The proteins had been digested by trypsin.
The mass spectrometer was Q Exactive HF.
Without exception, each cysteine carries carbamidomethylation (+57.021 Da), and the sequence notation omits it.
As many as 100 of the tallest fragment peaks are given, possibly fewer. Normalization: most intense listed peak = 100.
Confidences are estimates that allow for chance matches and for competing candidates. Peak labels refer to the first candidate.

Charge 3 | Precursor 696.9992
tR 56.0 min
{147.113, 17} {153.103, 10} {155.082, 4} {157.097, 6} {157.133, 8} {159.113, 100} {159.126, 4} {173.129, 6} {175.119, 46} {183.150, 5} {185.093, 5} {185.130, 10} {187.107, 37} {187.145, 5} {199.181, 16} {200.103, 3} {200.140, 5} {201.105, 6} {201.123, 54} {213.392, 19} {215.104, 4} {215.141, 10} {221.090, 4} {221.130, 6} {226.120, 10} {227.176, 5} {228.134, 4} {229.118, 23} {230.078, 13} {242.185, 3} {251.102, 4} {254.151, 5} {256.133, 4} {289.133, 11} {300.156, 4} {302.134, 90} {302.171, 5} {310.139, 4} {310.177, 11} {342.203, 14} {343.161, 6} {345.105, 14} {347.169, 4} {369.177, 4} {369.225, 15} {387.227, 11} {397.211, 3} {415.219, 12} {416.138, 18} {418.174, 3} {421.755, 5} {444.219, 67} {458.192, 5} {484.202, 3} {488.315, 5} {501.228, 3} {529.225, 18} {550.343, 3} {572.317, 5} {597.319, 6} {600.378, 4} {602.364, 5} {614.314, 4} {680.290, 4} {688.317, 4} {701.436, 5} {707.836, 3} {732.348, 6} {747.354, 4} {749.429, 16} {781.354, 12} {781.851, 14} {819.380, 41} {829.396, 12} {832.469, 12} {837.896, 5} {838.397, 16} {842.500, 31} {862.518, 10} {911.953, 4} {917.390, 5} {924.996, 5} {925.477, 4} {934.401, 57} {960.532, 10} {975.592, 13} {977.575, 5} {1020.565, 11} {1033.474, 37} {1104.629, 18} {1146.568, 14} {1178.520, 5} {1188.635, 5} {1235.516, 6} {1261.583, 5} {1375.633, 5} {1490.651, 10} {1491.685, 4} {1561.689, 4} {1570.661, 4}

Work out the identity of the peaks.
y1 +R 175.119
y3 +GD 347.169
y4 +P 444.219
y5 +K 572.317
y6 +C 732.348
y7 +S 819.380
y8 +D 934.401
y9 +V 1033.474
y10 +L 1146.568
y11 +D 1261.583
y12 +N 1375.633
y12++ 688.317
y13 +D 1490.651
y14 +A 1561.689
y14++ 781.354
y15++ +I 837.896
b2 +SV 187.107
b3 +D 302.134
b4 +I 415.219
y8-NH3 917.390
b4-H2O 397.211
a2 159.113
a4 387.227
int(PG) 155.082
int(IA-CO) 157.133
int(IA) 185.130
int(II-CO) 199.181
int(DI-CO) 201.123
int(VD) 215.104
int(II) 227.176
int(DI) 229.118
int(DN) 230.078
int(CK) 289.133
int(IAD) 300.156
int(DII) 342.203
int(NDL) 343.161
int(DND) 345.105
int(DNDL) 458.192
y14++ isotope 781.851

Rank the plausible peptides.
{"SVDIIADNDLVDSCKPGDR": "99%"}

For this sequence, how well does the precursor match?
Theoretical m/z 697.0004; mass error -1.7 ppm.

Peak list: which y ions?
y1, y3, y4, y5, y6, y7, y8, y9, y10, y11, y12, y13, y14 and y15.

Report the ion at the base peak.
m/z: 159.113 | Ion: a2 | Description: the first 2 residues (SV), charge 1+, minus CO

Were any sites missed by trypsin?
None present.